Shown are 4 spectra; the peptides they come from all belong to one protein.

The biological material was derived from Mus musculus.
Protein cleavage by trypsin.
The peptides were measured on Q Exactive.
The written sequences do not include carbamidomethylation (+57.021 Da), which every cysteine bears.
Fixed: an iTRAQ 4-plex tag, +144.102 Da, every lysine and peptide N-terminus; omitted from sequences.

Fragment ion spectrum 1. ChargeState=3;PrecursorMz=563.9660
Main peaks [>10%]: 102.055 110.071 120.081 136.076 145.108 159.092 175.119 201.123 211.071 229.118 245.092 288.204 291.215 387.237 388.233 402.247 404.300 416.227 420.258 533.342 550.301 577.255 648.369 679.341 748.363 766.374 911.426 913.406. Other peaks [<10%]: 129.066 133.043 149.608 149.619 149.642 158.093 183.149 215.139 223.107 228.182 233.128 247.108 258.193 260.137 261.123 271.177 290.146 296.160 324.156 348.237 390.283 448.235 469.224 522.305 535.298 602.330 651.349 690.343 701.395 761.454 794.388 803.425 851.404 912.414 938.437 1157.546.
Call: LEYESYLDLEK
Assignment confidence: 99%
Other possibilities: none close
Peak labels: 291.215 (y1) | 420.258 (y2) | 533.342 (y3) | 648.369 (y4) | 761.454 (y5) | 258.193 (b1) | 387.237 (b2) | 550.301 (b3) | 679.341 (b4) | 766.374 (b5) | 1157.546 (b8) | 402.247 (y2-H2O) | 748.363 (b5-H2O) | 911.426 (b6-H2O) | 522.305 (a3) | 651.349 (a4) | 201.123 (internal-LD-CO) | 229.118 (internal-LD) | 102.055 (imm. E) | 136.076 (imm. Y) | 145.108 (tag ion)

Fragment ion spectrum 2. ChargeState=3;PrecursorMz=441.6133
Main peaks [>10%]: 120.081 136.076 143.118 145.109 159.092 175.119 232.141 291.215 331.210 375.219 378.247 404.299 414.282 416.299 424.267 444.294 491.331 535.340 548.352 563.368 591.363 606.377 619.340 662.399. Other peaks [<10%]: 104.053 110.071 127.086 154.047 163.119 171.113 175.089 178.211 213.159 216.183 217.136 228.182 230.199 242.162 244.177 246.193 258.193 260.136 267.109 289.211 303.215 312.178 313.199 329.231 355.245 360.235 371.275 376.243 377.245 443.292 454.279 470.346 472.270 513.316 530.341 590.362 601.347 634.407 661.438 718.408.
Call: SVLFALGLSK
Assignment confidence: 99%
Other possibilities: none close
Peak labels: 291.215 (y1) | 378.247 (y2) | 491.331 (y3) | 548.352 (y4) | 661.438 (y5) | 232.141 (b1) | 331.210 (b2) | 444.294 (b3) | 591.363 (b4) | 662.399 (b5) | 360.235 (y2-H2O) | 530.341 (y4-H2O) | 313.199 (b2-H2O) | 303.215 (a2) | 416.299 (a3) | 563.368 (a4) | 634.407 (a5) | 143.118 (internal-LG-CO) | 171.113 (internal-LG) | 213.159 (internal-VL) | 120.081 (imm. F) | 145.109 (tag ion)

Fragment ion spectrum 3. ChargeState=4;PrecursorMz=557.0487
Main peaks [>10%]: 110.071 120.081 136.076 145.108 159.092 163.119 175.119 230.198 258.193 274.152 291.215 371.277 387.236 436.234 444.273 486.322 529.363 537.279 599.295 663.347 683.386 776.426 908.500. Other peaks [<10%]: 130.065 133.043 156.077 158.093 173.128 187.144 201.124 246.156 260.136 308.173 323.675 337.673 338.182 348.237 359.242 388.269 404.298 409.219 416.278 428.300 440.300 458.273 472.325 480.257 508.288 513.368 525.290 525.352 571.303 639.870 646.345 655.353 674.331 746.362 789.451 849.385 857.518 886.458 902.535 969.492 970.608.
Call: YTAGHWSLTRPGVFYIGR
Assignment confidence: 99%
Other possibilities: none close
Peak labels: 175.119 (y1) | 508.288 (y4) | 655.353 (y5) | 908.500 (y8) | 639.870 (y11++) | 683.386 (y12++) | 776.426 (y13++) | 308.173 (b1) | 409.219 (b2) | 480.257 (b3) | 537.279 (b4) | 337.673 (b5++) | 158.093 (y1-NH3) | 458.273 (internal-SLTR) | 110.071 (imm. H) | 120.081 (imm. F) | 136.076 (imm. Y) | 159.092 (imm. W) | 145.108 (tag ion)

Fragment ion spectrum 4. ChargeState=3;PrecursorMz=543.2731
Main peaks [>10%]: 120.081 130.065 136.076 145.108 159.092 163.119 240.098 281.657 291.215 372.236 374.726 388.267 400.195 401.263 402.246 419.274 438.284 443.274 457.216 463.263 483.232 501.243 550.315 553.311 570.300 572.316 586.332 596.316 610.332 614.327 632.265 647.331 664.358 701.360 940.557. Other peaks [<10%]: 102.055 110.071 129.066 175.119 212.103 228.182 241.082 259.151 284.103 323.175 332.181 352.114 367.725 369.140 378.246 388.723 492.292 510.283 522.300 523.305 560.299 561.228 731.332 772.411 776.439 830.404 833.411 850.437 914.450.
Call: NLAEEESTFGDK
Assignment confidence: 99%
Other possibilities: none close
Peak labels: 291.215 (y1) | 463.263 (y3) | 610.332 (y4) | 259.151 (b1) | 372.236 (b2) | 443.274 (b3) | 572.316 (b4) | 701.360 (b5) | 830.404 (b6) | 102.055 (imm. E) | 120.081 (imm. F) | 145.108 (tag ion)

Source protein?
Dynein axonemal intermediate chain 3 (Dnai3, B2RY71).

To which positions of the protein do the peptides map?
NLAEEESTFGDK (309-320), YTAGHWSLTRPGVFYIGR (750-767), LEYESYLDLEK (892-902), SVLFALGLSK (903-912).

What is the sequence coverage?
51 of the 923 residues, or 6%.